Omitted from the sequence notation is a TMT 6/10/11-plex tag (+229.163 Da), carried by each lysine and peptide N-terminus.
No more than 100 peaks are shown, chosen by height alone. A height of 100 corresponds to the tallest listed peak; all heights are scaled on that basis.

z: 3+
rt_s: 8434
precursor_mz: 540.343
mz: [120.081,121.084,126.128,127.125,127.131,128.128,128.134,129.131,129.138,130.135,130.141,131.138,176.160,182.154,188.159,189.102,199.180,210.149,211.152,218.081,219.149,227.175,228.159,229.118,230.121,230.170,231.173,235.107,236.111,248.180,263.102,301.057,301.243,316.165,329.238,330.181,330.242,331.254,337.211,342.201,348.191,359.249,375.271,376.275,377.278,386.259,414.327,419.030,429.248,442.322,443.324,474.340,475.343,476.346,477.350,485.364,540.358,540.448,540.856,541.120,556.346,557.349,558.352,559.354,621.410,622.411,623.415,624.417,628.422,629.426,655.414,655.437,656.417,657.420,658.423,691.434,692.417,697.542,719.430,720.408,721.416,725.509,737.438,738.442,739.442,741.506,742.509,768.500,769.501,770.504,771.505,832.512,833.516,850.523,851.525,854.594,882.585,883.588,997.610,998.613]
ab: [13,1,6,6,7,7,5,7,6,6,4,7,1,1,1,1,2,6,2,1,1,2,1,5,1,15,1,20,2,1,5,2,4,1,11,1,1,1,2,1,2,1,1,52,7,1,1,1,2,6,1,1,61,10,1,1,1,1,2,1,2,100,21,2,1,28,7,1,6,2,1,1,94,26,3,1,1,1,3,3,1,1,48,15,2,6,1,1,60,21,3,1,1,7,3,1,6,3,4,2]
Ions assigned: b3 at 557.349; b4 at 656.417; y2 at 475.343; b5 at 769.501; y1 at 376.275; y4 at 737.438; y3 at 622.411; b4 13C at 657.420; b3 13C at 558.352; b5 13C at 770.504; internal DF-CO at 235.107; y4 13C at 738.442; intact tag at 230.170; imm. F at 120.081; b1 at 329.238; y2 13C at 476.346; y5 at 850.523; y3 13C at 623.415; reporter at 128.128; reporter at 131.138; reporter at 129.131; reporter at 127.131; y1 13C at 377.278; reporter at 126.128; b2 at 442.322; reporter at 130.135; reporter at 129.138; a4 at 628.422; reporter at 127.125; b6 at 882.585; a5 at 741.506; internal ID at 229.118; internal DF at 263.102; reporter at 128.134; reporter at 130.141; b7 at 997.610; a1 at 301.243; y4-NH3 at 720.408; y5 13C at 851.525; b4 13C2 at 658.423; y4-H2O at 719.430; b6 13C at 883.588; b5 13C2 at 771.505; internal DF-CO 13C at 236.111; b7 13C at 998.613; internal LL-CO at 199.180; a4 13C at 629.426; y4 13C2 at 739.442; b3 13C2 at 559.354; internal LL at 227.175; y5-H2O at 832.512; a5 13C at 742.509; y4-NH3 13C at 721.416; imm. F 13C at 121.084; a2 at 414.327; intact tag 13C at 231.173; internal LLD at 342.201; b1 13C at 330.242; b2 13C at 443.324; y5-H2O 13C at 833.516; a6 at 854.594; y2 13C2 at 477.350; internal ID 13C at 230.121; y1-NH3 at 359.249; y3 13C2 at 624.417
Hits:
* VIDVLLDFVK	99%
PTMs: only the fixed ones; Bonds covered: 9 of 9; From protein: Glutamate decarboxylase (Gad1, P20228); Location: 40-49; Organism: Drosophila melanogaster; Residues whose order the peaks leave open: none

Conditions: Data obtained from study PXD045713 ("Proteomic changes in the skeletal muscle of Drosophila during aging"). The sample analysed here came from Drosophila melanogaster. Conditions of this sample: run type: fraction series; strain: w1118; material: thorax (skeletal muscle), male; mixed conditions: age 1 week and 8 weeks; fraction: 7. Digested with trypsin. The fragmentation method was HCD, and the measurements were made on Orbitrap Fusion.